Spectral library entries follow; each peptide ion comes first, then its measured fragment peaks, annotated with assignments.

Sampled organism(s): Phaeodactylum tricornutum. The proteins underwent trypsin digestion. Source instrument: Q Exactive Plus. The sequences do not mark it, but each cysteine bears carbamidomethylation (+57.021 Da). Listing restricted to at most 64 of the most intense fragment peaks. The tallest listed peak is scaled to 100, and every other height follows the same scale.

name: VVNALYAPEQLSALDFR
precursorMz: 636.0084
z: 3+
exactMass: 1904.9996
Mz: [175.118, 183.148, 185.127, 185.164, 186.087, 191.091, 197.128, 199.107, 199.144, 199.179, 201.123, 211.143, 212.102, 215.138, 225.122, 227.102, 228.133, 229.117, 235.116, 242.149, 244.129, 254.149, 271.175, 272.160, 288.201, 290.112, 299.171, 313.186, 322.186, 345.223, 355.160, 384.223, 432.253, 437.213, 529.344, 550.299, 569.311, 579.326, 588.304, 598.662, 621.334, 632.336, 642.425, 646.310, 708.366, 713.470, 716.372, 731.405, 773.396, 774.376, 821.446, 842.504, 873.440, 884.525, 897.491, 912.496, 929.541, 932.497, 945.508, 949.510, 1000.574, 1060.590, 1126.589, 1175.593]
rel_int: [52, 23, 13, 18, 15, 14, 18, 20, 21, 13, 27, 20, 8, 26, 8, 34, 8, 15, 19, 18, 14, 44, 14, 21, 15, 8, 23, 23, 100, 14, 35, 18, 7, 14, 16, 21, 19, 7, 8, 7, 33, 8, 14, 8, 99, 27, 17, 14, 7, 14, 42, 29, 14, 13, 23, 7, 75, 16, 8, 17, 53, 7, 25, 23]
annotation: ["y1", null, null, null, null, null, null, null, "b2", null, null, null, null, null, null, null, null, null, null, null, null, "int(LSA-H2O)", null, "int(LSA)", null, null, "int(NAL)", "b3", "y2", null, "int(PEQ)", "b4", null, "y3", null, "y4", null, null, "y10^2", null, "y5", null, null, null, "y6", null, null, "b7", null, null, "y7", null, null, null, null, null, null, null, null, "y8", null, null, null, "y10"]
Certainty: confident, 99%

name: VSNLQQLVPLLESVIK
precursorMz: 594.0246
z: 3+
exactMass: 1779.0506
Mz: [129.102, 136.075, 147.112, 175.119, 183.149, 185.165, 187.107, 199.180, 211.144, 213.159, 228.135, 242.149, 256.128, 257.123, 260.196, 261.125, 271.649, 298.113, 301.149, 312.156, 315.166, 316.126, 324.227, 335.680, 353.181, 355.067, 356.068, 360.193, 370.208, 379.233, 385.180, 414.231, 444.292, 446.295, 449.784, 453.270, 463.165, 492.317, 522.291, 525.267, 540.303, 542.294, 559.321, 571.282, 572.350, 575.339, 576.248, 621.361, 636.299, 639.371, 652.338, 653.322, 670.349, 675.315, 685.436, 688.423, 689.374, 738.418, 766.410, 783.432, 798.520, 801.504, 895.571, 898.560]
rel_int: [16, 6, 11, 24, 52, 32, 5, 5, 43, 16, 5, 10, 16, 9, 16, 9, 15, 7, 18, 6, 12, 29, 13, 11, 6, 11, 12, 6, 13, 11, 24, 18, 23, 23, 31, 24, 28, 10, 14, 11, 14, 22, 8, 6, 34, 14, 17, 22, 9, 17, 6, 26, 43, 16, 25, 32, 11, 5, 20, 21, 5, 16, 90, 100]
annotation: ["y1-H2O", null, "y1", null, null, null, "b2", null, null, null, null, null, null, null, "y2", null, null, null, "b3", null, "int(SNL)", null, "int(PLL)", null, null, null, null, null, "int(LQQ)", null, null, "b4", null, "y4", "y8^2", "int(PLLE)", null, null, null, "b5-NH3", "int(PLLES)", "b5", null, null, null, "y5", null, null, null, "int(PLLESV)", "b6-H2O", "b6-NH3", "b6", null, null, "y6", null, null, "b7-NH3", "b7", null, "y7", null, "y8"]
Certainty: confident, 99%

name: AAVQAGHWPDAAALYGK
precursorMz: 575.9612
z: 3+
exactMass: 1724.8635
Mz: [120.081, 129.102, 130.065, 130.086, 136.075, 143.081, 143.118, 145.097, 147.113, 155.081, 157.133, 158.092, 159.076, 159.091, 171.112, 173.092, 173.128, 175.119, 177.102, 186.123, 187.143, 195.088, 197.128, 199.107, 201.123, 204.134, 213.086, 215.139, 228.134, 229.116, 242.149, 244.129, 266.124, 349.159, 367.197, 377.154, 381.167, 417.244, 424.219, 425.139, 426.196, 452.202, 480.282, 538.223, 539.286, 551.319, 563.233, 589.293, 620.353, 664.379, 666.283, 679.332, 693.393, 702.361, 734.356, 750.396, 775.370, 846.454, 847.450, 886.470, 905.471, 943.504, 979.027, 1091.551]
rel_int: [75, 82, 17, 20, 79, 67, 73, 29, 40, 19, 18, 19, 15, 50, 32, 28, 24, 54, 21, 18, 18, 38, 35, 21, 24, 68, 19, 17, 30, 16, 21, 17, 55, 22, 72, 33, 16, 33, 20, 19, 20, 22, 25, 19, 27, 26, 24, 32, 27, 30, 33, 15, 20, 19, 24, 19, 27, 25, 30, 19, 100, 16, 18, 36]
annotation: [null, "y1-H2O", null, "y1-NH3", "immonium Y", "b2", null, null, "y1", null, null, null, null, "immonium W", null, null, null, null, null, "y2-H2O", null, null, null, null, null, "y2", null, null, null, null, "b3", null, "int(AGH)", null, "y3", null, "int(GHW)", null, "b5-NH3", null, "int(PDAAA)", "int(AGHW)", "y4", null, "int(PDAAAL)", "y5", null, null, null, null, null, null, "y7", null, "y14-NH3^2", null, null, null, null, null, "y9", null, null, "y10"]
Certainty: confident, 99%

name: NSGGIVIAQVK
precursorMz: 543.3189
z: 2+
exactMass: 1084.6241
Mz: [84.045, 84.081, 86.097, 87.056, 88.040, 101.071, 102.055, 110.071, 112.087, 115.086, 120.081, 129.066, 129.102, 130.086, 136.075, 143.118, 145.061, 147.112, 155.081, 157.060, 157.097, 158.092, 159.091, 169.097, 169.133, 171.112, 173.128, 174.087, 175.119, 185.091, 185.164, 187.144, 197.128, 200.103, 200.138, 201.123, 202.082, 204.134, 207.112, 215.138, 225.159, 228.134, 242.076, 246.184, 253.154, 272.069, 273.101, 279.197, 287.098, 314.191, 341.147, 386.166, 397.210, 400.128, 427.279, 445.278, 526.250, 558.355, 600.345, 657.428, 669.396, 699.413, 798.474, 884.549]
rel_int: [19, 33, 100, 9, 11, 23, 13, 14, 9, 6, 25, 6, 42, 10, 33, 18, 5, 14, 6, 7, 5, 6, 4, 4, 5, 5, 7, 8, 38, 9, 6, 6, 8, 5, 7, 5, 11, 6, 5, 5, 10, 6, 10, 5, 5, 5, 5, 5, 35, 5, 6, 12, 4, 5, 7, 7, 6, 7, 38, 10, 4, 10, 5, 4]
annotation: ["immonium Q-NH3", "immonium K-NH3", "immonium L/I", "a1", null, "immonium Q", null, null, null, null, null, null, "y1-H2O", "y1-NH3", null, null, null, "y1", null, null, null, null, null, null, null, null, null, "a2", null, null, null, null, null, null, null, null, "b2", null, null, null, null, "int(GGI)", "b3-NH3", "y2", null, null, null, null, null, null, null, null, null, null, null, "y4", null, "y5", null, "y6", null, null, null, "y9"]
Certainty: confident, 99%

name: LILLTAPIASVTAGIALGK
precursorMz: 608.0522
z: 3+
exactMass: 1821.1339
Mz: [128.277, 129.101, 129.928, 130.085, 136.075, 141.101, 143.117, 147.112, 155.501, 157.133, 159.091, 159.112, 169.097, 171.112, 173.091, 173.128, 175.117, 183.149, 185.128, 186.123, 197.127, 199.180, 204.133, 211.143, 213.159, 227.174, 229.117, 230.113, 242.149, 268.165, 282.180, 307.096, 310.211, 313.183, 315.423, 317.218, 340.257, 351.203, 381.249, 388.253, 396.223, 399.263, 450.272, 494.331, 509.305, 512.347, 516.281, 527.315, 558.360, 622.343, 625.426, 629.396, 659.347, 730.440, 758.406, 829.506, 916.543, 969.562, 987.580, 1197.593, 1197.711, 1761.795]
rel_int: [4, 27, 5, 6, 58, 7, 9, 10, 4, 6, 7, 6, 5, 9, 9, 5, 9, 32, 6, 6, 8, 100, 26, 19, 7, 82, 6, 7, 19, 8, 9, 5, 6, 8, 5, 28, 16, 7, 7, 23, 5, 8, 10, 18, 6, 17, 6, 6, 47, 5, 18, 27, 6, 70, 8, 7, 23, 5, 17, 2, 11, 6]
annotation: [null, "y1-H2O", null, "y1-NH3", null, "int(AP-CO)", "int(GI-CO)", "y1", null, "int(IA-CO)", null, "y3^2", "int(AP)", "int(GI)", "int(TA)", null, null, "int(PI-CO)", "int(IA)", "y2-H2O", null, "a2", "y2", "int(PI)", null, "b2", null, "int(TAG)", "int(AGI)", null, "int(API)", null, null, "int(AGIA)", null, "y3", "b3", null, null, "y4", null, null, null, null, null, null, null, null, "y6", null, "b6", "y7", null, "y8", null, "y9", "y10", "y11-H2O", "y11", null, "y13", null]
Certainty: confident, 99%